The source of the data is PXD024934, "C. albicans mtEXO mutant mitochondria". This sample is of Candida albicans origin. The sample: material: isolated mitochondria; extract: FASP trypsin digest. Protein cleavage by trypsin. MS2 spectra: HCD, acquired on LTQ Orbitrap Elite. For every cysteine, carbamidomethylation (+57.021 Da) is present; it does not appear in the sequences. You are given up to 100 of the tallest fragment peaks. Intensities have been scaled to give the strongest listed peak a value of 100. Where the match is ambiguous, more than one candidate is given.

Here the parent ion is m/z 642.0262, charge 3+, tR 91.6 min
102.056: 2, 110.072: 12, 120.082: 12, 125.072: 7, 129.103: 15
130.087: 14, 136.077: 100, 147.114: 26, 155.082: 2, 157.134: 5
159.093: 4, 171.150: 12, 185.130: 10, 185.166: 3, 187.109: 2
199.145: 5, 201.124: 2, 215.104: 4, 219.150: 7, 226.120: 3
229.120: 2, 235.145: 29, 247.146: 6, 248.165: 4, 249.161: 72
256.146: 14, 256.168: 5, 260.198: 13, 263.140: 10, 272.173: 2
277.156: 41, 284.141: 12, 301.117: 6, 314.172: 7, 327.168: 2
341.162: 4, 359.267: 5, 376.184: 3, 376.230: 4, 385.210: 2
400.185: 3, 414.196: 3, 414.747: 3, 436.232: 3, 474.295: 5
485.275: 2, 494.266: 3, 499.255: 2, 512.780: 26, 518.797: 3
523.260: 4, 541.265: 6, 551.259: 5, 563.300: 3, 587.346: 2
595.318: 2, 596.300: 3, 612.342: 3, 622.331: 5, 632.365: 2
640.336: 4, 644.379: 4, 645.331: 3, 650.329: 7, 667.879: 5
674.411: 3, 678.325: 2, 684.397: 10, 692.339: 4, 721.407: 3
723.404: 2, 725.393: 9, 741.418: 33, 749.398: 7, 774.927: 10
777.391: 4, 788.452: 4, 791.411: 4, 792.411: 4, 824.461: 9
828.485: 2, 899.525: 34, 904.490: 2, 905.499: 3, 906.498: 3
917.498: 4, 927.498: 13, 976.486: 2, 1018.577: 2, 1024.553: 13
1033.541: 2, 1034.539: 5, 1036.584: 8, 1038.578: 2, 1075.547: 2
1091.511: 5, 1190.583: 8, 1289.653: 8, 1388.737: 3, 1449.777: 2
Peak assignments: [(147.11, "y1 +K"), (260.20, "y2 +I"), (359.27, "y3 +V"), (474.30, "y4 +D"), (674.41, "y6 +TV"), (899.53, "y8 +PQ"), (1036.58, "y9 +H"), (518.80, "y9 2+"), (632.37, "y11 2+ +NL"), (667.88, "y12 2+ +A"), (1449.78, "y13 +D"), (725.39, "y13 2+"), (774.93, "y14 2+ +V"), (824.46, "y15 2+ +V"), (277.16, "b2 +IY"), (129.10, "y1-H2O"), (130.09, "y1-NH3"), (1018.58, "y9-H2O"), (249.16, "a2"), (171.15, "internal VV-CO"), (187.11, "internal VD-CO"), (199.15, "internal VV"), (201.12, "internal TV"), (215.10, "internal VD"), (226.12, "internal PQ"), (235.15, "internal YV-CO"), (263.14, "internal YV"), (301.12, "internal DAN"), (314.17, "internal VVD"), (327.17, "internal PQT"), (385.21, "internal VVDA"), (400.19, "internal VDAN"), (436.23, "internal ANLH"), (541.27, "internal PQTVD"), (640.34, "internal PQTVDV"), (110.07, "immonium H"), (136.08, "immonium Y")]
Call: IYVVDANLHPQTVDVIK (very high)
Modifications: none
Theoretical neutral mass: 1923.0466 Da
Precursor error: +5.3 ppm
Cleavages seen: 12 of 16
Organism: Candida albicans
Measured neutral mass: 1923.057 Da
Residues whose order the peaks leave open: I1-Y2, N7-L8, P10-Q11, T12-V13